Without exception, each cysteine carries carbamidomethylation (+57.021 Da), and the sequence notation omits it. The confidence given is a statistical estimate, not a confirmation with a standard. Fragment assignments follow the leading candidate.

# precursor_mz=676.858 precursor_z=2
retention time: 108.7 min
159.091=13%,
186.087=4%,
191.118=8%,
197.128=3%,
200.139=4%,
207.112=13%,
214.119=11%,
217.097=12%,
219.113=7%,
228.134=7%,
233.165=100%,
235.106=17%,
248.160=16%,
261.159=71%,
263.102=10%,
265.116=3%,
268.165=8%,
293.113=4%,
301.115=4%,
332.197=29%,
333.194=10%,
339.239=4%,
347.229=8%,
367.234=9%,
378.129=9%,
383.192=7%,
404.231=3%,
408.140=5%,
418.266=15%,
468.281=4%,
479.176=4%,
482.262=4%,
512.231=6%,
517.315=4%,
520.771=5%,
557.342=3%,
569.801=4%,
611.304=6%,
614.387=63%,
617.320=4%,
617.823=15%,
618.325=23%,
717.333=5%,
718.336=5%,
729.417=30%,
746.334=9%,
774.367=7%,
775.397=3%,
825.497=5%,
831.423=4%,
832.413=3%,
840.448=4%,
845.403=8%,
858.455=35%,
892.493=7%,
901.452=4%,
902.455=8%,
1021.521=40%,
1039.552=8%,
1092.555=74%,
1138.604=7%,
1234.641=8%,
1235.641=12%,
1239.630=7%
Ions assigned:
m/z 248.160: y2 +TK
m/z 347.229: y3 +V
m/z 418.266: y4 +A
m/z 614.387: y6 +PV
m/z 729.417: y7 +D
m/z 858.455: y8 +E
m/z 1021.521: y9 +Y
m/z 1092.555: y10 +A
m/z 1239.630: y11 +F
m/z 261.159: b2 +LF
m/z 332.197: b3 +A
m/z 840.448: y8-H2O
m/z 233.165: a2
m/z 191.118: int(FA-CO)
m/z 197.128: int(PV)
m/z 207.112: int(AY-CO)
m/z 219.113: int(FA)
m/z 235.106: int(AY)
m/z 265.116: int(YE-CO)
m/z 268.165: int(PVA)
m/z 293.113: int(YE)
m/z 367.234: int(PVAV)
m/z 383.192: int(DPVA)
m/z 408.140: int(YED)
m/z 468.281: int(PVAVT)
m/z 479.176: int(AYED)
Peptide call: LFAYEDPVAVTK [99%]
Modified residues: none
Intensity explained: 68%
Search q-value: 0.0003
Protein's organism: Aquifex aeolicus
Neutral mass: 1351.701 Da
Termini: one end was not made by the enzyme

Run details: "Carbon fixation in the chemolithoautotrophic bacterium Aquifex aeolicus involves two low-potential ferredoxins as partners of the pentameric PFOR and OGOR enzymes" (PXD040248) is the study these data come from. Sampled organism(s): Aquifex aeolicus. Shotgun proteomic profiling of the chemolithoautotrophic hyperthermophile Aquifex aeolicus grown on hydrogen, thiosulfate and CO2, to check which carbon fixation enzymes (reverse TCA cycle, putative Wood-Ljungdahl-like pathway) are produced. These two runs are duplicate total-protein extracts prepared with the S-Trap method; there is no experimental contrast. The digesting enzyme was trypsin. The peptide ions were fragmented by HCD; the mass spectrometer was Q Exactive.